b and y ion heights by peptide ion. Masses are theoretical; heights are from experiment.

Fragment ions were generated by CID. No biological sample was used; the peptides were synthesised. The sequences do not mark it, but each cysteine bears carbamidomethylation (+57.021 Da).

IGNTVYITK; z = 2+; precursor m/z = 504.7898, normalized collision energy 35
147.11 5 y1
171.11 24 b2
248.16 24 y2
285.16 24 b3
312.19 3 y5²⁺
361.24 24 y3
362.72 8 y6²⁺
386.20 29 b4
419.74 29 y7²⁺
448.25 11 y8²⁺
485.27 55 b5
524.31 100 y4
623.38 82 y5
648.34 18 b6
724.42 68 y6
761.42 8 b7
838.47 100 y7
862.47 11 b8
895.49 97 y8

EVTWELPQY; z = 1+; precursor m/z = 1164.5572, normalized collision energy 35
407.19 68 y3
516.25 3 b4
520.28 27 y4
645.29 11 b5
649.32 4 y5
758.37 100 b6
835.40 7 y6
855.42 4 b7
936.45 9 y7
983.48 16 b8

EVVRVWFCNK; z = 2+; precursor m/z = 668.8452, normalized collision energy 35
229.12 3 b2
261.16 20 y2
328.19 1 b3
385.22 2 b6²⁺
421.19 41 y3
458.76 2 b7²⁺
484.29 32 b4
505.26 11 y7²⁺
538.77 5 b8²⁺
554.79 11 y8²⁺
568.25 56 y4
583.36 33 b5
595.79 7 b9²⁺
604.32 54 y9²⁺
754.33 35 y5
769.44 92 b6
853.40 21 y6
916.50 100 b7
1009.50 9 y7
1076.53 56 b8
1108.57 10 y8
1190.58 39 b9
1207.64 2 y9

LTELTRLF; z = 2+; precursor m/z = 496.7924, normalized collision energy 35
166.09 25 y1
215.14 33 b2
279.17 18 y2
344.18 17 b3
357.71 8 b6²⁺
389.73 9 y6²⁺
414.25 31 b7²⁺
435.27 17 y3
440.25 8 y7²⁺
457.27 25 b4
536.32 49 y4
558.31 6 b5
649.40 40 y5
714.41 28 b6
778.45 100 y6
827.50 52 b7
879.49 8 y7

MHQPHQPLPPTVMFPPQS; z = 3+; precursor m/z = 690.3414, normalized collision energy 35
331.16 2 y3
428.21 19 y4
485.24 8 b8²⁺
533.77 1 b9²⁺
575.28 3 y5
582.29 2 b10²⁺
747.87 12 b13²⁺
821.41 100 b14²⁺
836.93 1 y15²⁺
869.93 14 b15²⁺
918.46 5 b16²⁺
969.47 3 b8
982.49 5 b17²⁺
1100.54 2 y10

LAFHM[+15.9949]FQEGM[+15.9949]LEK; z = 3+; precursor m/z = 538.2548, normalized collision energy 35
185.13 8 b2
276.16 2 y2
382.18 3 b6²⁺
389.24 4 y3
425.70 2 y7²⁺
446.21 23 b7²⁺
469.26 2 b4
499.24 1 y8²⁺
510.73 19 b8²⁺
572.75 2 y9²⁺
593.30 20 y5
612.76 4 b10²⁺
616.29 1 b5
641.28 5 y10²⁺
669.30 3 b11²⁺
714.82 100 y11²⁺
722.34 35 y6
733.83 7 b12²⁺
750.34 34 y12²⁺
763.36 4 b6
850.40 4 y7
891.42 3 b7